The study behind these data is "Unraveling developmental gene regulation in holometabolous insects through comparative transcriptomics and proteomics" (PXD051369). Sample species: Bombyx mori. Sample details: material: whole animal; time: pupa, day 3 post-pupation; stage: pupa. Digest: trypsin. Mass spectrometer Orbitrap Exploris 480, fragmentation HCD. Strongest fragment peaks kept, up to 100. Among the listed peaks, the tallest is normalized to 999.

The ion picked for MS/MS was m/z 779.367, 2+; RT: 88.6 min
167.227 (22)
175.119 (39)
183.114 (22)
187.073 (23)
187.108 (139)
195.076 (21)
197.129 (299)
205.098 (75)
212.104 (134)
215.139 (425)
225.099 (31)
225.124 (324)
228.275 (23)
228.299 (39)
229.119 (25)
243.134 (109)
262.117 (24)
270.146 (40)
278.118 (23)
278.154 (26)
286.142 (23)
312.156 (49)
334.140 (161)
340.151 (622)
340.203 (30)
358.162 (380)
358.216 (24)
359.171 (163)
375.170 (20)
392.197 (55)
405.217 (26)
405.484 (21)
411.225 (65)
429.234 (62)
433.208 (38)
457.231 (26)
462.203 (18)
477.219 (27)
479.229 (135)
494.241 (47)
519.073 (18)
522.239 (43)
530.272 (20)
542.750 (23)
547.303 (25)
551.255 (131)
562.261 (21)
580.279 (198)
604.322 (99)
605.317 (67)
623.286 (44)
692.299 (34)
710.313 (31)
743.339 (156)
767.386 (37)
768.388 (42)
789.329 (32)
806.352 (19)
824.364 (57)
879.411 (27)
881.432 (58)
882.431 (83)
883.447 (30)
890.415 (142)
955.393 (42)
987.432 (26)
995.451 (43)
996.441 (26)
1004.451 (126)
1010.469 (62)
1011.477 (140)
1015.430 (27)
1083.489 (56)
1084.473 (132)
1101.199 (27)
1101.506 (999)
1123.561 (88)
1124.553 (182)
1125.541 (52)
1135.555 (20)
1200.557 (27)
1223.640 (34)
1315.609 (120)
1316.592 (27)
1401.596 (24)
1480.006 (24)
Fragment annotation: {"197.129": "int(VP)", "212.104": "int(PN)", "215.139": "a2", "225.124": "b2-H2O", "229.119": "int(ID)", "243.134": "b2", "262.117": "int(NF)", "278.154": "y2", "312.156": "int(DVP)", "340.151": "b3-H2O", "358.162": "b3", "359.171": "int(PNF)", "375.170": "y3-NH3", "392.197": "y3", "429.234": "a4", "457.231": "b4", "462.203": "y4-NH3", "479.229": "y4", "522.239": "int(PNFY)", "542.750": "y9-NH3²⁺", "551.255": "y9²⁺", "562.261": "y5-H2O", "580.279": "y5", "623.286": "int(PNFYT)", "710.313": "int(PNFYTS)", "743.339": "y6", "890.415": "y7", "987.432": "y8-NH3", "1004.451": "y8", "1083.489": "y9-H2O", "1084.473": "y9-NH3", "1101.506": "y9", "1200.557": "y10", "1315.609": "y11"}
Top candidate: EIDVPNFYTSNMK - 0.99
Mods: none; Formula: C69H104N16O23S; Calculated monoisotopic mass: 1556.7181 Da; Intensity explained: 68%; Bonds covered: 10 of 12; Order not fixed by the main ion series: E1-I2, M12-K13